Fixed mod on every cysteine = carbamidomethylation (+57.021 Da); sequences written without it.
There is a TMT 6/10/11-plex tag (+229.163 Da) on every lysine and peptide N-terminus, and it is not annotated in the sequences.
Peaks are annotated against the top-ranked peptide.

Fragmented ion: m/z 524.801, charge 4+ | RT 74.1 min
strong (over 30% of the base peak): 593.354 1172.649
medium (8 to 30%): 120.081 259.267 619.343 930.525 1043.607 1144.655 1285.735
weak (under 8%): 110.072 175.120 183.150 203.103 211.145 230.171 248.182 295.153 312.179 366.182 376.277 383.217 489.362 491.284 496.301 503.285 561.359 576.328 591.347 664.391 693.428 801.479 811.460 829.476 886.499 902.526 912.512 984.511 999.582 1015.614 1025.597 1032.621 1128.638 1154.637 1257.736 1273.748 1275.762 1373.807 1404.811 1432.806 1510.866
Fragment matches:
175.120,y1
312.179,y2
383.217,y3
496.301,y4
593.354,y5
664.391,y6
811.460,y7
829.476,b5
930.525,b6
1043.607,b7
1172.649,b8
1285.735,b9
1432.806,b10
295.153,y2-NH3
576.328,y5-NH3
912.512,b6-H2O
1025.597,b7-H2O
1154.637,b8-H2O
801.479,a5
902.526,a6
1015.614,a7
1144.655,a8
1257.736,a9
1404.811,a10
183.150,internal-PL-CO
211.145,internal-PL
503.285,internal-LEIF
110.072,imm(H)
120.081,imm(F)
230.171,intact tag
Shortlist: {"RISNETLEIFAPLAHR": "99%"}
Elemental formula: C91[13C]4H155N26[15N]O26
Bonds covered: 11 of 15
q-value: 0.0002
Protein match: GTP pyrophosphokinase (relA, O54408)
Location: 162-177

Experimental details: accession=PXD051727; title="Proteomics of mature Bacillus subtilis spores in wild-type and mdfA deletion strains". The sample derives from Bacillus subtilis PY79. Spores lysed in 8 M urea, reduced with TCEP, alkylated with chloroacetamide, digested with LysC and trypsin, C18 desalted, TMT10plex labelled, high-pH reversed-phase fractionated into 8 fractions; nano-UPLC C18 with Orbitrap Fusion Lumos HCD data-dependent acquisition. Sample details: strain: PY79; material: mature spores; extract: high pH reversed-phase peptide fraction; fraction: 7. Proteolysis: trypsin.